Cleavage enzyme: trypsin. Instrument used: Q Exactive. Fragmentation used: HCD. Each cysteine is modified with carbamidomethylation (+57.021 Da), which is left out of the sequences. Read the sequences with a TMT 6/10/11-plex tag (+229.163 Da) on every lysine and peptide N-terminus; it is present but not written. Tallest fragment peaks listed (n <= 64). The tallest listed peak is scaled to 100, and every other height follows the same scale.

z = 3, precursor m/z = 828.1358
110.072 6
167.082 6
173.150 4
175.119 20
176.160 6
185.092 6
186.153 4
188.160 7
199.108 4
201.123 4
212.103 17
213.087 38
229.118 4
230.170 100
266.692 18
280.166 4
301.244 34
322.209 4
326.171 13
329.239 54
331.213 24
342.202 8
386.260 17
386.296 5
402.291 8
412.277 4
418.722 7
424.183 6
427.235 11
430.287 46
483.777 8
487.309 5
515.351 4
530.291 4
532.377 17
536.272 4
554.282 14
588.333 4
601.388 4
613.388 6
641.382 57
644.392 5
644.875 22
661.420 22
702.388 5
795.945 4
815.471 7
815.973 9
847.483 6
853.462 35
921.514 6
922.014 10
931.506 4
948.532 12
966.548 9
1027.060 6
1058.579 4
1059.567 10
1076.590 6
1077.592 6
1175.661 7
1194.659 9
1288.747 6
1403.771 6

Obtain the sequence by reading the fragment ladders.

The uncharged mass of the precursor at m/z 828.1358 (3+) is 2481.386 Da.

y series, read from the C-terminus, starting from water plus a proton (19.018):
y1 175.119: +156.101 = R
y2 532.377: +357.258 = K(+229.16)
y3 661.420: +129.043 = E
y? 847.483: +186.063 = maybe W, or A + D, or E + G; order not shown
y? 948.532: +101.049 = T
y? 1076.590: +128.058 = Q
y? 1175.661: +99.071 = V
y? 1288.747: +113.086 = L/I
y? 1403.771: +115.024 = D
Remainder from the last y ion to MH+: 1078.62 = an open gap

Here is the b series, read from the N-terminus and starting from a proton (1.007):
b1 329.239: +328.232 = V with the terminal +229.16
b2 430.287: +101.048 = T
b4 641.382: +211.095 = maybe N + P; order not shown
b6 853.462: +212.080 = maybe D + P; order not shown
b7 966.548: +113.086 = L/I
b9 1194.659: +228.111 = maybe D + L/I, or E + V, or M + P; order not shown

Joining the ladders at b 966.548 and y 1403.771: 113.08 = L/I

The steps fix VT<211.095><212.080>LLDLVQT<186.063>EKR, where a mass stands for residues that they leave open. L is written for L/I.

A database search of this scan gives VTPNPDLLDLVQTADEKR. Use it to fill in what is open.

211.095 Da is PN, whose residues add up to 211.096.
212.080 Da is PD, whose residues add up to 212.080.
186.063 Da is AD, whose residues add up to 186.064.
Peptide mass: 2481.384 Da (calculated).

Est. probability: 99%
Fragment ions:
| m/z | ion |
|---|---|
| 175.119 | y1 |
| 185.092 | internal-PD-CO |
| 199.108 | internal-TP |
| 201.123 | internal-DL-CO |
| 212.103 | internal-PN |
| 213.087 | internal-PD |
| 229.118 | internal-DL |
| 230.170 | intact tag |
| 266.692 | y2 2+ |
| 301.244 | a1 |
| 322.209 | y3-H2O 2+ |
| 326.171 | internal-PDL |
| 329.239 | b1 |
| 331.213 | y3 2+ |
| 342.202 | internal-DLL |
| 402.291 | a2 |
| 412.277 | b2-H2O |
| 424.183 | internal-PNPD |
| 430.287 | b2 |
| 487.309 | internal-EK |
| 515.351 | y2-NH3 |
| 530.291 | y7-NH3 2+ |
| 532.377 | y2 |
| 554.282 | internal-PDLLD |
| 588.333 | y8 2+ |
| 613.388 | a4 |
| 641.382 | b4 |
| 644.392 | y3-NH3 |
| 644.875 | y9 2+ |
| 661.420 | y3 |
| 702.388 | y10 2+ |
| 815.471 | y12 2+ |
| 815.973 | y12 2+ M+1 |
| 847.483 | y5 |
| 853.462 | b6 |
| 921.514 | y14 2+ |
| 922.014 | y14 2+ M+1 |
| 931.506 | y6-NH3 |
| 948.532 | y6 |
| 966.548 | b7 |
| 1027.060 | y16 2+ |
| 1058.579 | y7-H2O |
| 1059.567 | y7-NH3 |
| 1076.590 | y7 |
| 1077.592 | y17 2+ |
| 1175.661 | y8 |
| 1194.659 | b9 |
| 1288.747 | y9 |
| 1403.771 | y10 |